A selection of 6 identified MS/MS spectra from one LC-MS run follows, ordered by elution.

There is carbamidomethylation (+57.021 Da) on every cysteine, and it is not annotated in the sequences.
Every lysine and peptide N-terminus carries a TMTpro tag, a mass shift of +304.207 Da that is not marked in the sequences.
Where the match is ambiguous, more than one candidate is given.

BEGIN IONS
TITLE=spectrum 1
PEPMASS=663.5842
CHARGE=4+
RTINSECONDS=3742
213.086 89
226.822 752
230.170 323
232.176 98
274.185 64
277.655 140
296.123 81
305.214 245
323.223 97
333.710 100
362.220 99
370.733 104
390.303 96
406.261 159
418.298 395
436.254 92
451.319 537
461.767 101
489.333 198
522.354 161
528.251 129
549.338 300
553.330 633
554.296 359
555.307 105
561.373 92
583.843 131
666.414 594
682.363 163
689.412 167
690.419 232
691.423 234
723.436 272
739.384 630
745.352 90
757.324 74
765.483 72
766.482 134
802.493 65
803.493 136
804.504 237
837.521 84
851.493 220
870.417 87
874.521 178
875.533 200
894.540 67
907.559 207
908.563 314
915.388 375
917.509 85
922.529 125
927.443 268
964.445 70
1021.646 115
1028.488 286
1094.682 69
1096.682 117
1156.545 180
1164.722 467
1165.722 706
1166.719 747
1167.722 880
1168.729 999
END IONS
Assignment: TFLGQAGGGDTSVQTGMGGAPAGGPR
Reliability: 99%
Other contenders: none
PTMs: only the fixed ones
Molecular formula: C105[13C]7H180N32[15N]2O38S
Intensity explained: 28%
Protein: Twitching motility protein (pilT, Q6MGS0)
Fragment assignments: 554.30 [y6] | 277.66 [y6++] | 682.36 [y8] | 739.38 [y9] | 870.42 [y10] | 927.44 [y11] | 1028.49 [y12] | 1156.55 [y13] | 406.26 [b1] | 553.33 [b2] | 666.41 [b3] | 723.44 [b4] | 851.49 [b5] | 922.53 [b6] | 894.54 [a6] | 305.21 [cleaved tag]

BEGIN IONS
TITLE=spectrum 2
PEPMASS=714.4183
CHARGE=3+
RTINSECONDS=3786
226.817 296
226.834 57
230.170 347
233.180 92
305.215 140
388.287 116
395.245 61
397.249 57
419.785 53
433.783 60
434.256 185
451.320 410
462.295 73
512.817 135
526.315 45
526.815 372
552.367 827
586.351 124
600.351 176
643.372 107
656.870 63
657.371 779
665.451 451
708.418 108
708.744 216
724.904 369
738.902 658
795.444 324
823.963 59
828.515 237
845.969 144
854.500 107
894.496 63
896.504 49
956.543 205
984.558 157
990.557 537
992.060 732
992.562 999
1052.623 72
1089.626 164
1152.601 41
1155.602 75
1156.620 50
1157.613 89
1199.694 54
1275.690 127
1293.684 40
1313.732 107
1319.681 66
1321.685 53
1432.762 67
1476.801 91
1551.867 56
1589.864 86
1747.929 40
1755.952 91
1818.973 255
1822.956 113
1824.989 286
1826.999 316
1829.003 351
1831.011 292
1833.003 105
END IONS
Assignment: EKGEFNYLTK
Reliability: 99%
Other contenders: none
PTMs: only the fixed ones
Molecular formula: C80[13C]21H160N16[15N]6O27
Intensity explained: 45%
Protein: Small ribosomal subunit protein uS2 (rpsB, Q6MGY6)
Fragment assignments: 451.32 [y1] | 552.37 [y2] | 665.45 [y3] | 828.52 [y4] | 1089.63 [y6] | 1275.69 [y8] | 854.50 [y9++] | 434.26 [b1] | 433.78 [b2++] | 462.30 [b3++] | 1052.62 [b4] | 526.82 [b4++] | 1199.69 [b5] | 600.35 [b5++] | 1313.73 [b6] | 657.37 [b6++] | 1476.80 [b7] | 738.90 [b7++] | 795.44 [b8++] | 845.97 [b9++] | 708.42 [parent-H2O+++] | 708.74 [parent-NH3+++] | 305.22 [cleaved tag]

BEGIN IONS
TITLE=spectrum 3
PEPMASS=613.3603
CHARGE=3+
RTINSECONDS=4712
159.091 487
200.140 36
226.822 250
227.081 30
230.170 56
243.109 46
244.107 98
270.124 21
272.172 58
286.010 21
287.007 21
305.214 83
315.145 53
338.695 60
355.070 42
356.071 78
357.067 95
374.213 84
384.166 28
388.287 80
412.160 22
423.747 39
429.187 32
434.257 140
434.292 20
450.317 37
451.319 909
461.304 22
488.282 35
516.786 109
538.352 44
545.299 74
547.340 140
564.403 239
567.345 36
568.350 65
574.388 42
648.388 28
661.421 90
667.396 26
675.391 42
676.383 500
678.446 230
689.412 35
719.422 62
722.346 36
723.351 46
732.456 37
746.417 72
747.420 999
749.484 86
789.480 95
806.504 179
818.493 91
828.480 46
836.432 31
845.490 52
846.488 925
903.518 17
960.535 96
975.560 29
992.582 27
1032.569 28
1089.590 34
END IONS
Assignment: EIEAVWGANIK
Reliability: 99%
Other contenders: none
PTMs: only the fixed ones
Molecular formula: C72[13C]14H138N16[15N]4O23
Intensity explained: 75%
Protein: Nucleotide-utilizing enzyme (cinA, Q6MNP3)
Fragment assignments: 451.32 [y1] | 564.40 [y2] | 678.45 [y3] | 749.48 [y4] | 806.50 [y5] | 992.58 [y6] | 434.26 [b1] | 547.34 [b2] | 676.38 [b3] | 747.42 [b4] | 846.49 [b5] | 1032.57 [b6] | 1089.59 [b7] | 434.29 [y1-NH3] | 661.42 [y3-NH3] | 732.46 [y4-NH3] | 789.48 [y5-NH3] | 975.56 [y6-NH3] | 488.28 [y6-NH3++] | 828.48 [b5-H2O] | 648.39 [a3] | 719.42 [a4] | 818.49 [a5] | 243.11 [int. GAN] | 244.11 [int. WG] | 315.15 [int. WGA] | 429.19 [int. WGAN] | 159.09 [imm(W)] | 305.21 [cleaved tag]

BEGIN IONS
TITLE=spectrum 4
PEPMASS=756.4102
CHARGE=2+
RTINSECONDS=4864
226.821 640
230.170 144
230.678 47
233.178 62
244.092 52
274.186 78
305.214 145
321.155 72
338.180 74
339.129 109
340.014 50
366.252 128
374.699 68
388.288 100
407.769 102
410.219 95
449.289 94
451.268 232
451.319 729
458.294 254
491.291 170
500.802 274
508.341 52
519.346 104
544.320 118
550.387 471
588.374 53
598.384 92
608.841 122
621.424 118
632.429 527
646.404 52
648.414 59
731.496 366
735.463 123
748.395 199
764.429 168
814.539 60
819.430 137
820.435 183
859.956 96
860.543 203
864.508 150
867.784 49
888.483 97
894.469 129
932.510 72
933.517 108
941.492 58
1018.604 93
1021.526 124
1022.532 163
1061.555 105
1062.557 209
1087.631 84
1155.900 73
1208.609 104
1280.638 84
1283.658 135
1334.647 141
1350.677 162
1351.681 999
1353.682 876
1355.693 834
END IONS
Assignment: WQEALELYR
Reliability: 90%
Other contenders: none
PTMs: only the fixed ones
Molecular formula: C64[13C]7H107N15[15N]2O19
Intensity explained: 13%
Protein: Uncharacterized protein (Bd3761, Q6MH04)
Fragment assignments: 338.18 [y2] | 451.27 [y3] | 764.43 [y6] | 1021.53 [y8] | 491.29 [b1] | 748.40 [b3] | 819.43 [b4] | 932.51 [b5] | 1061.56 [b6] | 321.16 [y2-NH3] | 305.21 [cleaved tag]

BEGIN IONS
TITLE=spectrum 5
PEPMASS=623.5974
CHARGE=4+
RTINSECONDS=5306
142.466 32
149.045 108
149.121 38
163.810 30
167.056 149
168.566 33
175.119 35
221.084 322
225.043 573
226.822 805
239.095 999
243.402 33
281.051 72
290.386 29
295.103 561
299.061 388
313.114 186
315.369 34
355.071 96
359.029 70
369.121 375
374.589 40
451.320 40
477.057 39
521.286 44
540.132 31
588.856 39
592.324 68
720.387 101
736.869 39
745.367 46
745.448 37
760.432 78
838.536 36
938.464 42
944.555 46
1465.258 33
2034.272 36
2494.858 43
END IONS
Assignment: ESAQLSLGTIDQALTSVNAIR
Reliability: 90%
Other contenders: none
PTMs: only the fixed ones
Molecular formula: C100[13C]7H184N28[15N]2O37
Intensity explained: 6%
Protein: Flagellin (fliC4, Q6H8R2)
Fragment assignments: 175.12 [y1] | 760.43 [y7] | 944.56 [y9] | 521.29 [b2] | 592.32 [b3] | 720.39 [b4]

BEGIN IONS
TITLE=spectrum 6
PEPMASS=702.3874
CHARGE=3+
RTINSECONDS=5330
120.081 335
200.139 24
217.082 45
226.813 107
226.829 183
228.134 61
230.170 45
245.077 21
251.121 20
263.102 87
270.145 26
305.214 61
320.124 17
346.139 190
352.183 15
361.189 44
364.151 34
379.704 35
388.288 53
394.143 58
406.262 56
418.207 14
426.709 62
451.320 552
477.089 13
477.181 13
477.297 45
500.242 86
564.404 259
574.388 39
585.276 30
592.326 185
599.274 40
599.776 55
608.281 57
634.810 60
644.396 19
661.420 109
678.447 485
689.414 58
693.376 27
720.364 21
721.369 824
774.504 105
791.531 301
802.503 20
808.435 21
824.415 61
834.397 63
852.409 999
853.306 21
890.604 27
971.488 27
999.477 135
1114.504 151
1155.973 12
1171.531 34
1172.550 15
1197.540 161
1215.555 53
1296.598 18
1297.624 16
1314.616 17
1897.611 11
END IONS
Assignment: TADEMFDTVLNLK
Reliability: 99%
Other contenders: none
PTMs: only the fixed ones
Molecular formula: C81[13C]14H155N17[15N]4O29S
Intensity explained: 81%
Protein: Flagellar hook-associated protein 1 (flgK, Q6MQD3)
Fragment assignments: 451.32 [y1] | 564.40 [y2] | 678.45 [y3] | 791.53 [y4] | 890.60 [y5] | 406.26 [b1] | 477.30 [b2] | 592.33 [b3] | 721.37 [b4] | 852.41 [b5] | 999.48 [b6] | 1114.50 [b7] | 1215.56 [b8] | 1314.62 [b9] | 661.42 [y3-NH3] | 774.50 [y4-NH3] | 834.40 [b5-H2O] | 1197.54 [b8-H2O] | 693.38 [a4] | 824.42 [a5] | 971.49 [a6] | 200.14 [int. LN-CO] | 217.08 [int. DT] | 228.13 [int. LN] | 245.08 [int. DE] | 263.10 [int. FD] | 346.14 [int. FDT-H2O] | 364.15 [int. FDT] | 394.14 [int. MFD] | 120.08 [imm(F)] | 305.21 [cleaved tag]

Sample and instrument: The origin of the sample is Bdellovibrio bacteriovorus HD100. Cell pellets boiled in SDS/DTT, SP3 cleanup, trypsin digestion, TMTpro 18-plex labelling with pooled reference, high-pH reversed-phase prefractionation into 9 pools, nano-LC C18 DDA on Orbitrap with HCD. Recorded for this sample: strain: HD100 and K-12 MG1655; material: cell pellet; genotype: wild type; medium: Ca/HEPES buffer. The proteins underwent trypsin digestion. The measurements were made on Orbitrap Fusion Lumos.